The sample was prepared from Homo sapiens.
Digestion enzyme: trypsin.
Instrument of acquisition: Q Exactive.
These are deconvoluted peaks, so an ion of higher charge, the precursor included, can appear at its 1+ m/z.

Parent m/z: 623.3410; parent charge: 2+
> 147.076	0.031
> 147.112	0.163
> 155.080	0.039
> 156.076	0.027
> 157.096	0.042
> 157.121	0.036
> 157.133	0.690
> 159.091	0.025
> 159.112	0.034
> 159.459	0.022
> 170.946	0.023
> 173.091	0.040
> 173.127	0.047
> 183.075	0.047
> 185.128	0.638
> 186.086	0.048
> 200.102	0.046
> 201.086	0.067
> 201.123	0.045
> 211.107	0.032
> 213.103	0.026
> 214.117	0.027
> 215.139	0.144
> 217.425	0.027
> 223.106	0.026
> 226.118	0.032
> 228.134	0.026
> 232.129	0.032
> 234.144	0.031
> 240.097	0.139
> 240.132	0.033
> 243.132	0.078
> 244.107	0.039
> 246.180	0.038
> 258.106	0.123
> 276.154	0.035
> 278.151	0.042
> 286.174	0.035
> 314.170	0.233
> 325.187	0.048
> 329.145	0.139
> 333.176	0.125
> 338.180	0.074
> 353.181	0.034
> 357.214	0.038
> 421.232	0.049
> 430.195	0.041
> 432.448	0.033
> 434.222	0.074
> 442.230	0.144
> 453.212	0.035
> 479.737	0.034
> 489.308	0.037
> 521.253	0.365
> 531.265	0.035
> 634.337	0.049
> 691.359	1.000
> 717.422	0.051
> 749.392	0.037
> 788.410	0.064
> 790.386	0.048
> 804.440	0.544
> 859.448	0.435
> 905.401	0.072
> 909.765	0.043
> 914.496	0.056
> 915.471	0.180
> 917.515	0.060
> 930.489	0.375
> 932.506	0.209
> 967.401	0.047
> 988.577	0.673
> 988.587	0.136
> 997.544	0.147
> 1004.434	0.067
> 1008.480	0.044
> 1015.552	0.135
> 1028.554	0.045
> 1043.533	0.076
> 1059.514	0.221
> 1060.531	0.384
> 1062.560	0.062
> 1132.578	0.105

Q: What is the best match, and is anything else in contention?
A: LAEQLGLSTGEK, 90%

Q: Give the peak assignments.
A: y1+ +K = 147.112 | y2+ +E = 276.154 | y3+ +G = 333.176 | y4+ +T = 434.222 | y5+ +S = 521.253 | y6+ +L = 634.337 | y7+ +G = 691.359 | y8+ +L = 804.440 | y9+ +Q = 932.506 | y11+ +AE = 1132.578 | b2+ +LA = 185.128 | b3+ +E = 314.170 | b4+ +Q = 442.230 | y9-H2O+ = 914.496 | y9-NH3+ = 915.471 | y10-H2O+ = 1043.533 | a2+ = 157.133 | a3+ = 286.174 | internal-AE-CO = 173.091 | internal-LS-CO = 173.127 | internal-AE-H2O = 183.075 | internal-AE = 201.086 | internal-LS = 201.123 | internal-EQ-H2O = 240.097 | internal-EQ = 258.106 | internal-AEQ = 329.145

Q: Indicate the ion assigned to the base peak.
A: m/z 691.359 is due to y7+, that is, the last 7 residues (GLSTGEK), charge 1+.